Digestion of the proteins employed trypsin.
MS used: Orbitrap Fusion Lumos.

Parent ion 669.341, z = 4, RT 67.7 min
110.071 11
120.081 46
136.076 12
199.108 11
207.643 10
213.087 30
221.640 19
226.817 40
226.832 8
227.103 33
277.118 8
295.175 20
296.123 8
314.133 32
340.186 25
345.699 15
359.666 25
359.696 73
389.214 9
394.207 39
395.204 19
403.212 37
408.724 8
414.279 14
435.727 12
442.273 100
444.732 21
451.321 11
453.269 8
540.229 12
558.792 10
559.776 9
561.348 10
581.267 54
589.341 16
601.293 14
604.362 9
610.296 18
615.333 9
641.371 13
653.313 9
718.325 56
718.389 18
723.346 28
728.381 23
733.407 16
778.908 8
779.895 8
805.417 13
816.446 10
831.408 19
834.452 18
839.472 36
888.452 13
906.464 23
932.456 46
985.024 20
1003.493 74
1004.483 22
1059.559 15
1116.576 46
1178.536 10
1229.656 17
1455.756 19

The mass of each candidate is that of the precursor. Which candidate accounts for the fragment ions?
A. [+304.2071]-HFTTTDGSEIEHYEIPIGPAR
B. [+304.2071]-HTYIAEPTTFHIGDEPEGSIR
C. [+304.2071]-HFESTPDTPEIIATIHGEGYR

The answer is C.

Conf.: near certain, 99%
What each peak is: 395.20 = y3, 581.27 = y5, 718.33 = y6, 359.67 = y6(2+), 831.41 = y7, 932.46 = y8, 1003.49 = y9, 1116.58 = y10, 558.79 = y10(2+), 1229.66 = y11, 615.33 = y11(2+), 1455.76 = y13, 728.38 = y13(2+), 778.91 = y14(2+), 442.27 = b1, 221.64 = b1(2+), 589.34 = b2, 295.18 = b2(2+), 718.39 = b3, 359.70 = b3(2+), 805.42 = b4, 403.21 = b4(2+), 906.46 = b5, 559.78 = b7(2+), 610.30 = b8(2+), 723.35 = b10(2+), 779.90 = b11(2+), 394.21 = b4-H2O(2+), 888.45 = b5-H2O, 444.73 = b5-H2O(2+), 601.29 = b8-H2O(2+), 414.28 = a1, 561.35 = a2, 199.11 = internal-TP, 213.09 = internal-PD, 227.10 = internal-PE, 277.12 = internal-FE, 296.12 = internal-TPD-H2O, 314.13 = internal-TPD, 340.19 = internal-PEI, 453.27 = internal-PEII, 540.23 = internal-PDTPE, 653.31 = internal-PDTPEI, 110.07 = imm(H), 120.08 = imm(F), 136.08 = imm(Y)